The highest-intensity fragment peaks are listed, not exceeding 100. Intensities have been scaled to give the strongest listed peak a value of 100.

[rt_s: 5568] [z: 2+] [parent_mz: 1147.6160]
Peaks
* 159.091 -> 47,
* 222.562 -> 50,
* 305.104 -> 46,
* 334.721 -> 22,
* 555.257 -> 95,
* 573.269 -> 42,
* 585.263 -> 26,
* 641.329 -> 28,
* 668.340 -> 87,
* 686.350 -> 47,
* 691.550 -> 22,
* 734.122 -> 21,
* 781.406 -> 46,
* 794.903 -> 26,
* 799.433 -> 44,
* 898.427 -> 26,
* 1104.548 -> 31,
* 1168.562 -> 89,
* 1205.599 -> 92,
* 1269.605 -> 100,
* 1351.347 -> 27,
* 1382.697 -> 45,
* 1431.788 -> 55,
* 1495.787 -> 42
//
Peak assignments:
| m/z | ion |
|---|---|
| 159.091 | immonium W |
| 555.257 | b5-H2O |
| 573.269 | b5 |
| 585.263 | y5 |
| 668.340 | b6-H2O |
| 686.350 | b6 |
| 799.433 | b7 |
| 898.427 | y8 |
| 1168.562 | y11 |
| 1269.605 | y12 |
| 1382.697 | y13 |
| 1431.788 | y14-CH4SO |
| 1495.787 | y14 |
Peptide matches:
#1 ISWADLLLLTGNVALESM(+15.99)GFK, probability 0.90
PTMs: oxidation on M18
Chemical formula: C105H168N24O31S
Share of listed intensity explained: 64%
From protein: Catalase-peroxidase (katG, A0A8S8ZXI8)
Protein's organism: Sordaria macrospora
Observed mass: 2293.217 Da
Order taken from the database: I1-D5, G11-V13, A14-E16, S17-K21

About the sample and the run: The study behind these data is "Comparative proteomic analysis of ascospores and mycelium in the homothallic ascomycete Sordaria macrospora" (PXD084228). The sample derives from Sordaria macrospora. Recorded for this sample: genotype: wild type; medium: SWG medium. Digestion was done with trypsin. The measurements used Q Exactive HF as the mass spectrometer and HCD for fragmentation.